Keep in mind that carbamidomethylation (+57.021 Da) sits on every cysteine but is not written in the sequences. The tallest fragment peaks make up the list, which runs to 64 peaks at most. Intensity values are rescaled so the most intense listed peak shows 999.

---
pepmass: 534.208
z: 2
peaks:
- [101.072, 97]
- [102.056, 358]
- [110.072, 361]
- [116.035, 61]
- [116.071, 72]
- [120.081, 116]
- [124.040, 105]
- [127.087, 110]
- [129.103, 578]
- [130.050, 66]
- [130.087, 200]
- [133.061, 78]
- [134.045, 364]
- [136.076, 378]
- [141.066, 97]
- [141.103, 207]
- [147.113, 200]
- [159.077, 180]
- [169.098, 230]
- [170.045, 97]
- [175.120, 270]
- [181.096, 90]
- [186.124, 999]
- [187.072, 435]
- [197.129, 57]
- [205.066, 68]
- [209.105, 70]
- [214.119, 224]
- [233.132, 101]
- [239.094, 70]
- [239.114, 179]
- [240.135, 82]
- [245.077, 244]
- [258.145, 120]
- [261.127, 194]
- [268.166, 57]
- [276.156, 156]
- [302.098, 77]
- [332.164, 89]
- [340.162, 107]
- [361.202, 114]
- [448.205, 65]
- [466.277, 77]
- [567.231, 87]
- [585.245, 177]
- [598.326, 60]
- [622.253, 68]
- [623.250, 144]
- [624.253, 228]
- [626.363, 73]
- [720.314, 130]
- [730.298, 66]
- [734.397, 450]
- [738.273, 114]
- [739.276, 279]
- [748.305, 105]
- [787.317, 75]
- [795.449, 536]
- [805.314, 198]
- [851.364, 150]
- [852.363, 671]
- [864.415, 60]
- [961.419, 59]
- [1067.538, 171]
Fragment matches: 102.056 imm. E; 110.072 imm. H; 116.035 y1-H2O; 134.045 y1; 136.076 imm. Y; 239.114 b2; 245.077 y2-H2O; 302.098 y3-H2O; 340.162 b3; 567.231 b6-H2O; 585.245 b6; 720.314 a7; 730.298 b7-H2O; 748.305 b7; 787.317 b8-H2O
Candidate sequences:
1. THTMGGYGED (confidence 99%)
Chemical formula: C43H62N12O18S; Calculated monoisotopic mass: 1066.4026 Da; Intensity explained: 23%; Cleavages seen: 5 of 9; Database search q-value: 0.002; Protein match: Kinesin-like protein (Tb10.61.1750, Q388B7); Residues: 577-586; Species: Trypanosoma brucei; Measured neutral mass: 1066.401 Da; Order not fixed by the main ion series: T1-H2, M4-G6, G8-E9

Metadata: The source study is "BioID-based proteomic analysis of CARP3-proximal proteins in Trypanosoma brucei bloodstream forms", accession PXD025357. Sample origin: Trypanosoma brucei. Recorded for this sample: material: cells; time: bloodstream form. Proteolysis was carried out with trypsin. MS instrument: Q Exactive. Processing: isotope clusters collapsed and converted to charge 1; other peaks left as measured.